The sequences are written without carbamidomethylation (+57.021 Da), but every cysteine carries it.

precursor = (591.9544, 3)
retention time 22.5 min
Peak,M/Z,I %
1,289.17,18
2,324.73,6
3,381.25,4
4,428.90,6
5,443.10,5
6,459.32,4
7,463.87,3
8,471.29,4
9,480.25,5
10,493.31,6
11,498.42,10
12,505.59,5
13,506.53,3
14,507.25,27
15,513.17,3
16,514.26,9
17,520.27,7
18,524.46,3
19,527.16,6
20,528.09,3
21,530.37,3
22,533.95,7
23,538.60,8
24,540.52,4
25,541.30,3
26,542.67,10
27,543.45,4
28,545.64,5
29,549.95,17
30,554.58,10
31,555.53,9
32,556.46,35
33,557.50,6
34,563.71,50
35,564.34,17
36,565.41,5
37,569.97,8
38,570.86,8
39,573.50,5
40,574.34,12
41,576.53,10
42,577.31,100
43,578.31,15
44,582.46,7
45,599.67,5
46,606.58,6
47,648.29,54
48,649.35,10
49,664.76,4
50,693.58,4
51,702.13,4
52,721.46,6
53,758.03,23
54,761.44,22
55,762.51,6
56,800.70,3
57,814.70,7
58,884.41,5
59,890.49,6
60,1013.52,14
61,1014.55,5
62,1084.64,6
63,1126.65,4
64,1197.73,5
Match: SQRVSYYEIAPEGM(ox)K 99%
Elemental formula: C77H120N20O26S
Monoisotopic mass: 1772.8403 Da
Precursor error: +0.6 ppm
Share of listed intensity explained: 54%
Cleavages seen: 8 of 14
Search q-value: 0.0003
Protein: Uncharacterized protein YdfG (ydfG, P96684)
Residues: 2-16
Taxon: Bacillus subtilis
Observed mass: 1772.841 Da
Annotation: y(5)++ 289.17, y(7)++ 381.25, b(4) 471.29, y(4) 480.25, b(8)-H2O++ 498.42, b(8)++ 507.25, b(9)++ 563.71, y(5) 577.31, y(5) isotope 578.31, y(6) 648.29, y(6) isotope 649.35, y(12)++ 702.13, b(6) 721.46, y(7) 761.44, y(7) isotope 762.51, b(7) 884.41, y(8) 890.49, b(8) 1013.52, b(8) isotope 1014.55, b(9) 1126.65, b(10) 1197.73

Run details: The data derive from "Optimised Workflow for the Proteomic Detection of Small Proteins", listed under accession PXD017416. The sample derives from Bacillus subtilis subsp. subtilis str. 168. Sample conditions: strain: 168 trp+; material: cells (intracellular proteins); extract: Lys-C digest; method: LTQ Orbitrap Elite, CID. Fragmented using CID. Expect fragment mass errors of up to 0.5 m/z.